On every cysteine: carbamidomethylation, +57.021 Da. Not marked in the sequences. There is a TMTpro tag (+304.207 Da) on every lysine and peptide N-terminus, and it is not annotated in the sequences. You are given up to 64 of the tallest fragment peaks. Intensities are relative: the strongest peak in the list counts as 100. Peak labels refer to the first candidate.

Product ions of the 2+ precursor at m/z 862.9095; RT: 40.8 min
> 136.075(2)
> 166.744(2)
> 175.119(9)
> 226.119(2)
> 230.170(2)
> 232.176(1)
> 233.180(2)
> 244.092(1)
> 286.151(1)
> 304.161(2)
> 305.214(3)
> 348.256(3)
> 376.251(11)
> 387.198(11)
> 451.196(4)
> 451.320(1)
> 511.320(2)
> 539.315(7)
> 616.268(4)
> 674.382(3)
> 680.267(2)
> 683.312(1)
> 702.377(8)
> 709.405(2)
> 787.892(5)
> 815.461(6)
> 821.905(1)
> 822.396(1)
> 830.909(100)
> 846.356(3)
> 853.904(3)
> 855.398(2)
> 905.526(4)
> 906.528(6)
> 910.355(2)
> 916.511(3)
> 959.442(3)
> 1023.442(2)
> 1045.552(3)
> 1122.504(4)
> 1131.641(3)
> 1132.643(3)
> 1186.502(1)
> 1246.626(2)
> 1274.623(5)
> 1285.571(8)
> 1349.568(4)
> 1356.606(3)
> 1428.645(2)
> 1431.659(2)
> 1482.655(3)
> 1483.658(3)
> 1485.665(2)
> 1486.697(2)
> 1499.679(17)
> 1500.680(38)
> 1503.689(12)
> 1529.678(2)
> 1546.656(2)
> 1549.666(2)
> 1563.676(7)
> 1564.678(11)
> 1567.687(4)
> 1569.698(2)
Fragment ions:
- y1 +R, 175.12
- y2 +E, 304.16
- y3 +M[+15.9949], 451.20
- y5 +ND, 680.27
- y7 +TE, 910.36
- y8 +L, 1023.44
- y9 +Y, 1186.50
- y10 +Y, 1349.57
- b1 +A, 376.25
- b2 +Y, 539.32
- b3 +Y, 702.38
- b4 +L, 815.46
- b5 +T, 916.51
- b6 +E, 1045.55
- b8 +ND, 1274.62
- y2-H2O, 286.15
- y3-CH4SO, 387.20
- y5-CH4SO, 616.27
- y7-CH4SO, 846.36
- y8-CH4SO, 959.44
- y9-CH4SO, 1122.50
- y10-CH4SO, 1285.57
- b10-CH4SO, 1486.70
- a1, 348.26
- a2, 511.32
- a3, 674.38
- a8, 1246.63
- prec-CH4SO^2, 830.91
- prec-H2O^2, 853.90
- imm. Y, 136.08
- tag ion, 305.21
Proposed sequence: AYYLTENDM[+15.9949]ER 0.99
PTMs: oxidation on M9; Formula: C68[13C]7H114N16[15N]2O26S; Precursor mass error: -0.2 ppm; Bond coverage: 9 of 10; Protein match: Syndetin (Vps50, Q8CI71); Species: Mus musculus; Precursor neutral mass: 1723.804 Da; Order taken from the database: N7-D8

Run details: Organism: Mus musculus. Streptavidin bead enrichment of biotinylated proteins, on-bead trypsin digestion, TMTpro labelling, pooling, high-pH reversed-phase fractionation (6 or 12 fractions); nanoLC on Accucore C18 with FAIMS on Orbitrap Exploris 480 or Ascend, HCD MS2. Conditions of this sample: extract: streptavidin-enriched biotinylated proteins; fraction: fraction 2. Cleaved with trypsin. Fragmentation technique: HCD.